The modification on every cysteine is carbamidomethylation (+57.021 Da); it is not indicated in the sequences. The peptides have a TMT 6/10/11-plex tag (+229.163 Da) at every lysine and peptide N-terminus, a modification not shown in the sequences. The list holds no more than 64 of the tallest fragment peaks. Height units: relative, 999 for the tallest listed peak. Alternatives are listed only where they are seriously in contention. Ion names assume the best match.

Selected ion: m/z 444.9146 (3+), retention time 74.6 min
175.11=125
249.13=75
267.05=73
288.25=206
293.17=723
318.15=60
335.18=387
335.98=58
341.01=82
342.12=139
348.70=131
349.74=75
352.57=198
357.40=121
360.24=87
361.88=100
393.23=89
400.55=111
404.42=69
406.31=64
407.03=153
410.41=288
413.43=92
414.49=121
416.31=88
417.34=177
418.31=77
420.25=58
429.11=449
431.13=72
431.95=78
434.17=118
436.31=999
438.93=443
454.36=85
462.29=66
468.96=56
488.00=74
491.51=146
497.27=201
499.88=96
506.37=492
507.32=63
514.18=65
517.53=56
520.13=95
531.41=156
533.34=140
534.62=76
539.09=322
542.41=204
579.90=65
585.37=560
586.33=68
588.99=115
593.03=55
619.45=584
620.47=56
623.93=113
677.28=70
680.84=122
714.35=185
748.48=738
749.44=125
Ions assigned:
175.11 → y1+
335.18 → y2+
585.37 → y4+
293.17 → y4++
714.35 → y5+
414.49 → y6++
393.23 → b1+
506.37 → b2+
619.45 → b3+
748.48 → b4+
499.88 → b6++
579.90 → b7++
318.15 → y2-NH3+
438.93 → p-H2O+++
507.32 → b2+ isotope
586.33 → y4+ isotope
620.47 → b3+ isotope
749.44 → b4+ isotope
Candidate peptides:
1. YLLEHLCR (confidence 99%)
Modified residues: only the fixed ones
Calculated mass: 1331.7223 Da
Precursor mass error: -0.2 ppm
Share of listed intensity explained: 44%
Cleavages seen: 6 of 7
Source protein: Rho GTPase-activating protein 9 (ARHGAP9, Q9BRR9)

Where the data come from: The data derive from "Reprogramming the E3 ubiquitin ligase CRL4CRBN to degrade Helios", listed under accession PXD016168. The analysed material came from Homo sapiens. Sample details: run type: fraction series; strain: Jurkat; material: cells; health: T-cell acute lymphoblastic leukemia cell line; time: 4 hours; tmt channels: vehicle (DMSO) x3, ALV1 1 µM, ALV2 1 µM; fraction: 24. Protein digestion was performed with trypsin. Acquisition details: instrument Orbitrap Fusion Lumos, fragmentation CID. Expect fragment mass errors of up to 0.5 m/z.